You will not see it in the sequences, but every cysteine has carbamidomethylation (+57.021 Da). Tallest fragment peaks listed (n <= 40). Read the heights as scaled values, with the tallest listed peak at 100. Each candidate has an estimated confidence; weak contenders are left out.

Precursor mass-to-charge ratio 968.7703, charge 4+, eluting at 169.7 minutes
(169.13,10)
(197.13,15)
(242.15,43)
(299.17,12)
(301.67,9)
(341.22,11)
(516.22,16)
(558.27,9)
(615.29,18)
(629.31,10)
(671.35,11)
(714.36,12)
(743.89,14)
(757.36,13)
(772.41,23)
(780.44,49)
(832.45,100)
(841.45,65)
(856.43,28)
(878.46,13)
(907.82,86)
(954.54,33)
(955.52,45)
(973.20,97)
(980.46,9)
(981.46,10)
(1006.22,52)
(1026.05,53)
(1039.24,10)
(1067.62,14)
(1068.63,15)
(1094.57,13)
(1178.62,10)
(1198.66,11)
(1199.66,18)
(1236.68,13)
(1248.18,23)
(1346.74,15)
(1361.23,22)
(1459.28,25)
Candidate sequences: {"LQVGCAQVVPVPEPPLHPVVPDLPSSVVFPDREAAR": 0.90}
Molecular formula: C175H279N47O50S; Calculated monoisotopic mass: 3871.0455 Da; Precursor mass error: +1.7 ppm; Share of listed intensity explained: 67%; Protein match: UMP-CMP kinase 2, mitochondrial (CMPK2, Q5EBM0); Protein positions: 185-220; Species: Homo sapiens; Order taken from the database: L1-Q2, G4-C5, P10-V11, P12-E13, P15-L16, P18-V20, P21-D22, L23-D31, R32-R36
Identified fragments: 301.67 = y5++ | 772.41 = y14++ | 878.46 = y16++ | 1026.05 = y19++ | 1094.57 = y20++ | 1199.66 = y22++ | 1248.18 = y23++ | 832.45 = y23+++ | 1361.23 = y25++ | 907.82 = y25+++ | 1459.28 = y27++ | 973.20 = y27+++ | 1006.22 = y28+++ | 1039.24 = y29+++ | 242.15 = b2 | 341.22 = b3 | 558.27 = b5 | 629.31 = b6 | 757.36 = b7 | 856.43 = b8 | 169.13 = internal-VP-CO | 197.13 = internal-VP | 299.17 = internal-AQV | 671.35 = internal-PEPPLH

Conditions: Sample from Homo sapiens. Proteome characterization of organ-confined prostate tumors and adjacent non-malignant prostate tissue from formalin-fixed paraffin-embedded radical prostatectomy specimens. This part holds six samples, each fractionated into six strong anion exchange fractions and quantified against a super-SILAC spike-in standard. Protease used: trypsin. MS2 fragmentation method: HCD.